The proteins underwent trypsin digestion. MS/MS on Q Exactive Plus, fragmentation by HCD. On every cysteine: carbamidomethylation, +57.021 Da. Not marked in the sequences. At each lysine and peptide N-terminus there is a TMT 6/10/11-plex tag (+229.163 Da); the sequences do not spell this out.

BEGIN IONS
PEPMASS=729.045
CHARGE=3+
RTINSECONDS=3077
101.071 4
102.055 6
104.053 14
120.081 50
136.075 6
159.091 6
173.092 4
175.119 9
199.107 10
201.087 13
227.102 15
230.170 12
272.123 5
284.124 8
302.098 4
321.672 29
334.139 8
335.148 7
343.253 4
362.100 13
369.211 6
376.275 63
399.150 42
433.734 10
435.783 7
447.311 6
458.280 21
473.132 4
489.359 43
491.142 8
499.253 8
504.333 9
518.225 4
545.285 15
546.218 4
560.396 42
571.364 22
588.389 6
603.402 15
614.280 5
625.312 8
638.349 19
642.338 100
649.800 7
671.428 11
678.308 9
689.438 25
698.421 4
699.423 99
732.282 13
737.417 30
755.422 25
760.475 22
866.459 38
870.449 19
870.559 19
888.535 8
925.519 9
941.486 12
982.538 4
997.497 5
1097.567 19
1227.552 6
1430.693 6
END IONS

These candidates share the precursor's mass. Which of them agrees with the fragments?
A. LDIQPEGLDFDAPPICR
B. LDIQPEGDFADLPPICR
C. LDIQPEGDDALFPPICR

Candidate B. Matched fragment ions of the b and y series: 11 for A, 16 for B and 12 for C.

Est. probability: 0.99
Peak annotations: immonium Q 101.07, immonium E 102.06, immonium F 120.08, y1 175.12, int(PE-CO) 199.11, int(PE) 227.10, tag ion 230.17, int(PEG) 284.12, int(EGD) 302.10, y5^2 321.67, int(DFA) 334.14, y2 335.15, b1 343.25, int(PEGD) 399.15, b2 458.28, y4 545.29, int(PEGDF) 546.22, b3 571.36, y5-NH3 625.31, y5 642.34, a4 671.43, b4 699.42, y6 755.42, y7 870.45, b6 925.52, y8 941.49, b7 982.54, b8 1097.57, b11 1430.69
Another precursor seems to contribute: GFGFVEMDDAGAAEAIK, charge 3, m/z 729.38; its peaks: y1 376.28, y2 489.36, y3 560.40, b4 638.35, y4 689.44, b5 737.42, y5 760.48, b6 866.46, y7 888.54, b7 997.50, b9 1227.55